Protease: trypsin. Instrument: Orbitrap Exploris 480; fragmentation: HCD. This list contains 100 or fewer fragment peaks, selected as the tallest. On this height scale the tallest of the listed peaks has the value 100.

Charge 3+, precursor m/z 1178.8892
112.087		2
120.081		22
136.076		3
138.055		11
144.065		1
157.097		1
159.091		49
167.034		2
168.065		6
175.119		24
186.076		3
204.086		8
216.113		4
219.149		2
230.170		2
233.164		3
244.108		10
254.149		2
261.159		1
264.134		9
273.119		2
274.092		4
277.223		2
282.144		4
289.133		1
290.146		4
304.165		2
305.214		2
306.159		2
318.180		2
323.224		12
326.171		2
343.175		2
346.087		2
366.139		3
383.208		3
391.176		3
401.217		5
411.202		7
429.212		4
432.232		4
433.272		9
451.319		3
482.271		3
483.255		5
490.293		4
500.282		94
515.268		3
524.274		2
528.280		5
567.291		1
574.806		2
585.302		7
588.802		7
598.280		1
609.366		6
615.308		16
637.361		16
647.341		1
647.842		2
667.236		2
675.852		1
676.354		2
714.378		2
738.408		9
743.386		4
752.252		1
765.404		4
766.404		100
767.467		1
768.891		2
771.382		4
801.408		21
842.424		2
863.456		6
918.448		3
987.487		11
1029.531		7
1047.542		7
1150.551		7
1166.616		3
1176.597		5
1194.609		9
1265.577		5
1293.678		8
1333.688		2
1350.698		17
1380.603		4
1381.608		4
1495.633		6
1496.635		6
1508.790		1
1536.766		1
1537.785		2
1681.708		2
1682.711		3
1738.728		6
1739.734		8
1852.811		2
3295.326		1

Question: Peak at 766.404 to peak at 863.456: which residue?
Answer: The interval measures 97.052 and matches proline (P), residue mass 97.053.

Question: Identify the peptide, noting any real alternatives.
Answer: [+304.2071]-QGFEPPSFVGWFLGWDDDYWSVDPLDR
Conf.: 99%
Lower-ranked matches: none

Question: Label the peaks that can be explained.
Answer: 112.087 (imm(R-NH3)), 120.081 (imm(F)), 136.076 (imm(Y)), 157.097 (int VG), 159.091 (imm(W)), 175.119 (y(1)), 216.113 (int GW-CO), 233.164 (int FL-CO), 244.108 (int GW), 261.159 (int FL), 264.134 (int PPS-H2O), 273.119 (y(2)-NH3), 282.144 (int PPS), 290.146 (y(2)), 304.165 (int FVG), 305.214 (cleaved tag), 318.180 (int FLG), 326.171 (int DPL), 343.175 (int VGW), 346.087 (int DDD), 391.176 (int GWF), 429.212 (int PPSF), 433.272 (b(1)), 482.271 (y(4)-H2O), 483.255 (y(4)-NH3), 490.293 (b(2)), 500.282 (y(4)), 528.280 (int PPSFV), 585.302 (int PPSFVG), 598.280 (y(5)-NH3), 609.366 (a(3)), 615.308 (y(5)), 637.361 (b(3)), 714.378 (y(6)), 738.408 (a(4)), 766.404 (b(4)), 801.408 (y(7)), 863.456 (b(5)), 987.487 (y(8)), 1029.531 (b(7)-H2O), 1047.542 (b(7)), 1150.551 (y(9)), 1166.616 (a(8)), 1176.597 (b(8)-H2O), 1194.609 (b(8)), 1265.577 (y(10)), 1293.678 (b(9)), 1350.698 (b(10)), 1380.603 (y(11)), 1381.608 (y(11) isotope), 1495.633 (y(12)), 1496.635 (y(12) isotope), 1508.790 (a(11)), 1536.766 (b(11)), 1681.708 (y(13)), 1682.711 (y(13) isotope), 1738.728 (y(14)), 1739.734 (y(14) isotope)

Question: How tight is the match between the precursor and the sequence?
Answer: The calculated value is m/z 1178.8916, and the resulting error is -2.0 ppm.

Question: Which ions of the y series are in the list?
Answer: y1, y2, y4, y5, y6, y7, y8, y9, y10, y11, y12, y13 and y14.